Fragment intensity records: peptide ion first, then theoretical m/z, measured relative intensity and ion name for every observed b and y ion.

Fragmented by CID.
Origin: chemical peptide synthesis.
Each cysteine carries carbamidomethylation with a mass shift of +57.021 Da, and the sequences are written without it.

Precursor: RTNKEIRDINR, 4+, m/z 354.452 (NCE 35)
129.582 5 "b2 2+"; 175.119 4 "y1"; 201.627 1 "y3 2+"; 250.651 2 "b4 2+"
258.156 8 "b2"; 259.140 2 "y4 2+"; 289.162 13 "y2"; 300.179 6 "b7 3+"
305.838 14 "y7 3+"; 315.172 13 "b5 2+"; 337.191 8 "y5 2+"; 338.521 13 "b8 3+"
348.537 2 "y8 3+"; 372.199 14 "b3"; 376.216 1 "b9 3+"; 386.551 2 "y9 3+"
393.733 100 "y6 2+"; 402.246 8 "y3"; 414.230 5 "b10 3+"; 420.234 3 "y10 3+"
449.764 10 "b7 2+"; 458.254 64 "y7 2+"; 500.294 9 "b4"; 517.273 2 "y4"
522.301 5 "y8 2+"

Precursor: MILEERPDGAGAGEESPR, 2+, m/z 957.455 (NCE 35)
359.204 6 "y3"; 488.246 7 "y4"; 649.808 11 "y13 2+"; 674.310 2 "y6"
714.329 22 "y14 2+"; 745.348 2 "y7"; 772.402 8 "b6"; 802.369 5 "y8"
873.406 2 "y9"; 930.428 100 "y10"; 984.482 84 "b8"; 1041.503 1 "b9"
1045.454 1 "y11"; 1112.541 2 "b10"; 1142.507 16 "y12"; 1169.562 1 "b11"
1240.599 2 "b12"; 1297.620 1 "b13"; 1426.663 10 "b14"; 1427.651 6 "y14"
1555.706 10 "b15"; 1556.694 9 "y15"; 1642.738 4 "b16"

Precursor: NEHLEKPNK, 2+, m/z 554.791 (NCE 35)
244.093 8 "b2"; 261.156 4 "y2"; 358.208 24 "y3"; 364.719 8 "y6 2+"
381.152 24 "b3"; 424.717 56 "b7 2+"; 433.248 100 "y7 2+"; 486.303 44 "y4"
494.236 28 "b4"; 497.769 20 "y8 2+"; 615.346 28 "y5"; 623.278 28 "b5"
728.430 40 "y6"; 751.373 12 "b6"; 848.426 4 "b7"; 865.489 20 "y7"
962.469 8 "b8"

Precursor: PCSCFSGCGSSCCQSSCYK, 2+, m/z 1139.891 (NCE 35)
345.123 3 "b3"; 470.207 11 "y3"; 505.153 7 "b4"; 557.239 23 "y4"
590.215 2 "y9 2+"; 633.731 4 "y10 2+"; 644.271 29 "y5"; 652.222 13 "b5"
739.254 12 "b6"; 770.768 2 "y13 2+"; 772.329 12 "y6"; 796.275 5 "b7"
814.284 2 "y14 2+"; 887.818 5 "y15 2+"; 932.360 33 "y7"; 956.306 14 "b8"
967.833 5 "y16 2+"; 1011.349 16 "y17 2+"; 1013.327 6 "b9"; 1091.365 12 "y18 2+"
1092.391 40 "y8"; 1100.359 14 "b10"; 1179.423 59 "y9"; 1187.391 5 "b11"
1266.455 30 "y10"; 1323.476 88 "y11"; 1347.422 7 "b12"; 1483.507 37 "y12"
1507.453 6 "b13"; 1540.528 100 "y13"; 1627.560 88 "y14"; 1635.511 20 "b14"
1722.543 11 "b15"; 1774.629 34 "y15"; 1809.575 5 "b16"; 1934.659 15 "y16"
1969.606 6 "b17"

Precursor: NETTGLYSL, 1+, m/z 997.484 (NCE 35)
345.140 4 "b3"; 382.197 4 "y3"; 446.188 1 "b4"; 495.281 1 "y4"
503.210 4 "b5"; 552.303 9 "y5"; 616.294 47 "b6"; 653.350 24 "y6"
754.398 33 "y7"; 779.357 100 "b7"; 866.389 61 "b8"; 883.441 4 "y8"

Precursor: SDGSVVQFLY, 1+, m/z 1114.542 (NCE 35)
442.234 2 "y3"; 446.188 3 "b5"; 545.257 4 "b6"; 570.292 17 "y4"
669.361 10 "y5"; 673.315 14 "b7"; 768.429 2 "y6"; 820.384 38 "b8"
912.483 3 "y8"; 933.468 100 "b9"

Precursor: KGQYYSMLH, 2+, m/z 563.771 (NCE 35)
186.124 2 "b2"; 269.161 8 "y2"; 314.182 2 "b3"; 400.201 3 "y3"
477.246 4 "b4"; 487.233 11 "y4"; 640.309 7 "b5"; 650.297 12 "y5"
727.341 4 "b6"; 813.360 13 "y6"; 858.381 16 "b7"; 941.419 4 "y7"
971.466 100 "b8"; 998.440 36 "y8"

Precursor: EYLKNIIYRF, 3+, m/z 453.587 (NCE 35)
166.086 3 "y1"; 243.129 4 "y3 2+"; 299.671 11 "y4 2+"; 322.187 2 "y2"
356.213 1 "y5 2+"; 381.213 1 "b6 2+"; 406.197 4 "b3"; 413.235 1 "y6 2+"
437.755 5 "b7 2+"; 477.282 7 "y7 2+"; 485.251 100 "y3"; 533.824 4 "y8 2+"
534.292 2 "b4"; 597.338 2 "b9 2+"; 598.335 41 "y4"; 761.419 2 "b6"

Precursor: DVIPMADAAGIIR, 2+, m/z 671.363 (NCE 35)
215.103 5 "b2"; 288.203 3 "y2"; 300.695 1 "y6 2+"; 328.187 12 "b3"
458.309 4 "y4"; 507.774 100 "y10 2+"; 529.346 1 "y5"; 564.316 15 "y11 2+"
600.383 1 "y6"; 627.317 3 "b6"; 715.410 3 "y7"; 786.447 2 "y8"
884.418 4 "b9"; 1014.540 60 "y10"; 1054.524 4 "b11"; 1167.608 1 "b12"

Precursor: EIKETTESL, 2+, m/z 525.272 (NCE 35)
219.134 100 "y2"; 243.134 9 "b2"; 348.177 20 "y3"; 371.229 4 "b3"
404.208 4 "y7 2+"; 416.208 1 "b7 2+"; 449.224 33 "y4"; 459.724 28 "b8 2+"
460.750 3 "y8 2+"; 500.271 3 "b4"; 550.272 12 "y5"; 601.319 10 "b5"
679.314 22 "y6"; 702.367 6 "b6"; 807.409 43 "y7"; 831.409 35 "b7"
918.441 14 "b8"

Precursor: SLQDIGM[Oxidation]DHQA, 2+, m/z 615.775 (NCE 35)
201.123 5 "b2"; 329.182 7 "b3"; 355.172 4 "y3"; 394.174 3 "y7 2+"
444.209 18 "b4"; 470.199 9 "y4"; 507.221 25 "b9 2+"; 515.717 94 "y9 2+"
557.293 33 "b5"; 571.251 13 "b10 2+"; 572.259 6 "y10 2+"; 674.256 100 "y6"
761.350 4 "b7"; 787.340 20 "y7"; 876.377 2 "b8"; 902.367 41 "y8"
1013.436 5 "b9"; 1030.426 11 "y9"

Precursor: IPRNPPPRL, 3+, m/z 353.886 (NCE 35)
132.102 3 "y1"; 241.148 2 "b4 2+"; 288.203 3 "y2"; 289.674 11 "b5 2+"
338.200 5 "b6 2+"; 347.206 4 "y6 2+"; 385.256 8 "y3"; 386.727 2 "b7 2+"
425.256 5 "y7 2+"; 464.777 24 "b8 2+"; 473.783 100 "y8 2+"; 481.288 7 "b4"
482.309 6 "y4"